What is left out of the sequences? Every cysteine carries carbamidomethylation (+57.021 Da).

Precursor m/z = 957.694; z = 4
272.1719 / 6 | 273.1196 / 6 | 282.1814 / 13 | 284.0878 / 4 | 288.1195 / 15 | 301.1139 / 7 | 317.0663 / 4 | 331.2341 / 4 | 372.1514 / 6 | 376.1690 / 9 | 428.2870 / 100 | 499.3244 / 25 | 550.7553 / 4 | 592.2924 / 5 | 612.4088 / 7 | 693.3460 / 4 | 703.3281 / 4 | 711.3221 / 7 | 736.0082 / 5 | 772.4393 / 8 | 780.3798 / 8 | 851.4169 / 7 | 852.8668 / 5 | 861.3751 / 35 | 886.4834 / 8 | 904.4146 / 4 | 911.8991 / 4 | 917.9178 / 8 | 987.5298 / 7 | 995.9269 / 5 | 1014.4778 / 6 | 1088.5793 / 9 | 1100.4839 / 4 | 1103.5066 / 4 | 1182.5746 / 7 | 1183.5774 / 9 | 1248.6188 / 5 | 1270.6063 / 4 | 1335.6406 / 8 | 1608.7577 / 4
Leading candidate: DATPMFVM[Oxidation]GVNHASYAGQDIVSNASCTTNCLAPIAK
Estimated confidence: 55%
Also possible: DATPM[Oxidation]FVMGVNHASYAGQDIVSNASCTTNCLAPIAK 35%
The site of the modification is ambiguous.
From protein: Glyceraldehyde-3-phosphate dehydrogenase (gapA, G9BXQ4) | Neutral mass: 3826.747 Da
Annotation for the first candidate: y3 (331.23); y4 (428.29); y5 (499.32); y6 (612.41); y7 (772.44); y8 (886.48); y9 (987.53); y10 (1088.58); y11 (1248.62); y12 (1335.64); b3 (288.12); b19-H2O++ (995.93); internal SNA (273.12); internal LAP (282.18); internal GQD (301.11); internal AGQD (372.15); internal PMF (376.17)

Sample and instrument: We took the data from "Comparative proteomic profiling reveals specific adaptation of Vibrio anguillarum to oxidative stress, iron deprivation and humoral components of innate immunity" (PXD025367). Species of origin: Vibrio anguillarum. Enzyme: trypsin. The instrument was Q Exactive, and the fragmentation method was HCD.